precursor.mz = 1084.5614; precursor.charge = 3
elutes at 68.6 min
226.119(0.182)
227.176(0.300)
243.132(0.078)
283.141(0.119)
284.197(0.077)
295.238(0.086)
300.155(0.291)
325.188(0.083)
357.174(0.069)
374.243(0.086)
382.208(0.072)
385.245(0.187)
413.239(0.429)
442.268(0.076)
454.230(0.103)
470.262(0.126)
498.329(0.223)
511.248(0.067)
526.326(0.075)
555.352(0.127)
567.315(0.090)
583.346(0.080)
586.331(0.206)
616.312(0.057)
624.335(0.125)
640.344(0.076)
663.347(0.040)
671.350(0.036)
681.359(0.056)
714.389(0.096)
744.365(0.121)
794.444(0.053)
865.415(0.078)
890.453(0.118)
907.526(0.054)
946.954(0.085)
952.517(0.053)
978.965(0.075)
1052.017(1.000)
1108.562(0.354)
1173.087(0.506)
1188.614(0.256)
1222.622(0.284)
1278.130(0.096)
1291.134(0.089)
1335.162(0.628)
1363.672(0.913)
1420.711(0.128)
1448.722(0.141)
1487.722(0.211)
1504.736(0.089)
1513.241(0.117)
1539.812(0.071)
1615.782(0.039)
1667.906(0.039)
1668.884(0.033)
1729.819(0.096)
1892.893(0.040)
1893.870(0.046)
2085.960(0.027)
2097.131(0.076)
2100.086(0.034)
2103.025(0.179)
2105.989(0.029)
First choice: ILEGLGPQVELPLYNQPSDTRQYHENIK
Estimated confidence: confident, 99%
Molecular formula: C145H227N39O46
Theoretical neutral mass: 3250.6622 Da
Mass error: +0.0 ppm
Explained intensity: 82%
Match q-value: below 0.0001
Protein: Nuclear receptor corepressor 2 (Ncor2, Q9WU42)
Location: 244-271
Organism: Mus musculus
Stretches of unproven order: P7-Q8, P12-L13, P17-D19, T20-Y23, H24-E25, N26-K28
Marked peaks: 226.119 is int(PQ), 227.176 is b2, 243.132 is int(LE), 283.141 is int(GPQ), 300.155 is int(LEG), 325.188 is int(PQV), 357.174 is int(QVE), 374.243 is y3, 382.208 is int(GPQV), 385.245 is a4, 413.239 is b4, 454.230 is int(PQVE), 470.262 is int(QVEL), 498.329 is a5, 526.326 is b5, 555.352 is a6, 567.315 is int(PQVEL), 583.346 is b6, 616.312 is int(PLYNQ), 640.344 is y5, 744.365 is y12++, 865.415 is y14++, 907.526 is b9, 946.954 is y15++, 1052.017 is y17++, 1108.562 is y18++, 1173.087 is y19++, 1188.614 is y9, 1222.622 is y20++, 1278.130 is y21-NH3++, 1335.162 is y22++, 1363.672 is y23++, 1448.722 is y25++, 1487.722 is y12, 1504.736 is y26-NH3++, 1513.241 is y26++, 1615.782 is y13, 1729.819 is y14, 1892.893 is y15, 2103.025 is y17

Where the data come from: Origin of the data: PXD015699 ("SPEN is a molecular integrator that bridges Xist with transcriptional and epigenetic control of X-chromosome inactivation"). The sample analysed here came from Mus musculus. Recorded for this sample: material: nuclear extract; extract: GFP-trap immunoprecipitate. The peptides come from proteins digested with trypsin. Measured on Q Exactive HF-X (HCD).